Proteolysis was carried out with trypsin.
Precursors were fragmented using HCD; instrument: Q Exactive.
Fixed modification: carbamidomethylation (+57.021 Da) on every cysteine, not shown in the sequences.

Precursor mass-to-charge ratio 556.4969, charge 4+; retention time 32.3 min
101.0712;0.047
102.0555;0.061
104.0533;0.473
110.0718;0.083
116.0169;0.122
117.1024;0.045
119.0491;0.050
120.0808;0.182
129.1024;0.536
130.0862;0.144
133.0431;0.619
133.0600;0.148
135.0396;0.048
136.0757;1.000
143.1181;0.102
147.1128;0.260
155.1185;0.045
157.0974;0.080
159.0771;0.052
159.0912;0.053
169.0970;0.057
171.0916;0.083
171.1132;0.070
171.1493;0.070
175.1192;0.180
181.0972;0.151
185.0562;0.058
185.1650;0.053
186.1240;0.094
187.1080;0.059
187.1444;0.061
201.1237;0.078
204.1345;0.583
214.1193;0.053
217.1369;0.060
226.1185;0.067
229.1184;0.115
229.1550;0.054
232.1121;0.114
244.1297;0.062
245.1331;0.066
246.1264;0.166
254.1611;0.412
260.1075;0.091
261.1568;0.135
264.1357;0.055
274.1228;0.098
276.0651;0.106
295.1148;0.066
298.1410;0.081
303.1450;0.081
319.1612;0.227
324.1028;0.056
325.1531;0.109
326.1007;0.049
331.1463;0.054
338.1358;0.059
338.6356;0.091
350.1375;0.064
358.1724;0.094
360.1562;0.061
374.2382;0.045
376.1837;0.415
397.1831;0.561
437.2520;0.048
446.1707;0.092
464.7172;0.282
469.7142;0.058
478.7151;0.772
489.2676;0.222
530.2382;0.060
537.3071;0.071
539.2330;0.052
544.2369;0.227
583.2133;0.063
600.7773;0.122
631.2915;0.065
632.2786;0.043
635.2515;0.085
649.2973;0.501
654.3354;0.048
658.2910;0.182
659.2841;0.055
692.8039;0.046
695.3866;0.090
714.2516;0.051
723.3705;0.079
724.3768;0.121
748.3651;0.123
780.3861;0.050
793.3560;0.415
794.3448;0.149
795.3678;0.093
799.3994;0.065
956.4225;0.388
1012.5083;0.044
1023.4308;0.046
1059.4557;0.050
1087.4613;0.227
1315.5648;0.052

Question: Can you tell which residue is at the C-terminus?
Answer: K = lysine.

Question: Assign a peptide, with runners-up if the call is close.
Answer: RPHETGDYMLDCVCLGN[Deamidated]GK (99%)

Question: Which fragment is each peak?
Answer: 102.0555 is imm(E); 104.0533 is imm(M); 110.0718 is imm(H); 129.1024 is y1-H2O; 130.0862 is y1-NH3; 133.0431 is imm(C(cam)); 136.0757 is imm(Y); 143.1181 is int. LG-CO; 147.1128 is y1; 159.0771 is int. TG; 171.1132 is int. LG; 186.1240 is y2-H2O; 187.1080 is y2-NH3; 201.1237 is int. LD-CO; 204.1345 is y2; 217.1369 is int. ML-CO; 229.1184 is int. LD; 232.1121 is int. CV-CO; 245.1331 is int. ML; 246.1264 is int. CL-CO; 254.1611 is b2; 260.1075 is int. CV; 274.1228 is int. CL; 276.0651 is int. DC; 319.1612 is y3; 325.1531 is y6++; 331.1463 is int. CLG; 358.1724 is y4-H2O; 360.1562 is int. MLD; 376.1837 is y4; 397.1831 is b7++; 446.1707 is int. CLGN[Deamidated]; 469.7142 is b8-H2O++; 478.7151 is b8++; 489.2676 is y5; 544.2369 is b9++; 600.7773 is b10++; 649.2973 is y6; 658.2910 is b11++; 748.3651 is y7; 793.3560 is b7; 956.4225 is b8; 1023.4308 is y9; 1087.4613 is b9; 1315.5648 is b11

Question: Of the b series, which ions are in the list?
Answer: b2, b7, b8, b9, b10 and b11.

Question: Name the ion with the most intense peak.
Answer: Ion: imm(Y). m/z: 136.0757. Corresponds to the immonium ion of tyrosine.

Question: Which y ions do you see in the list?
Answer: y1, y2, y3, y4, y5, y6, y7 and y9.